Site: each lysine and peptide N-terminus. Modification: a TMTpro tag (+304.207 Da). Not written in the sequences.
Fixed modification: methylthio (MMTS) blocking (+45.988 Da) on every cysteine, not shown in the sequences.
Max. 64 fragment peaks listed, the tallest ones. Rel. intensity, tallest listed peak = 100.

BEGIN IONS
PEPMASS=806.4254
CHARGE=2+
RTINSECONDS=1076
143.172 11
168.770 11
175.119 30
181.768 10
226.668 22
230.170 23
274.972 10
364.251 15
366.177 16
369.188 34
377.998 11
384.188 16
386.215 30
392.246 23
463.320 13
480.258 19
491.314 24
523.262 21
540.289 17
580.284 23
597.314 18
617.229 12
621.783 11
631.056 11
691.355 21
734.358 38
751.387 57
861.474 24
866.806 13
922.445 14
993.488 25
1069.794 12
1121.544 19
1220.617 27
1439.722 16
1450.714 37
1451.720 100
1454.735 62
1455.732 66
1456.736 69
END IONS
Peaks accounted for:
y1 +R 175.119
y4 +PGG 386.215
y6 +PG 540.289
y7 +G 597.314
y9 +PG 751.387
y11 +GN 922.445
y12 +A 993.488
y13 +Q 1121.544
y14 +V 1220.617
b1 +S 392.246
b2 +V 491.314
b6 861.474
y4-NH3 369.188
y6-NH3 523.262
y7-NH3 580.284
y9-NH3 734.358
a1 364.251
a2 463.320
PGGPG internal 366.177
ID: SVQAGNPGGPGPGGR (confident)
Modified residues: only the fixed ones; Mass error: -5.4 ppm; From protein: Far upstream element-binding protein 1 (FUBP1, Q96AE4); Observed mass: 1610.836 Da; Stretches of unproven order: G5-N6, P7-G8, P10-G11, P12-G14

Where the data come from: Organism: Homo sapiens. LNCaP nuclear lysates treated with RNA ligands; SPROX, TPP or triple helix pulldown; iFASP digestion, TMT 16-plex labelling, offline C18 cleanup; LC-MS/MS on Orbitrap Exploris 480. The sample: strain: LNCaP; material: nuclear lysate. The proteins were cleaved with trypsin. Instrument used: Orbitrap Exploris 480. Fragmentation used: HCD.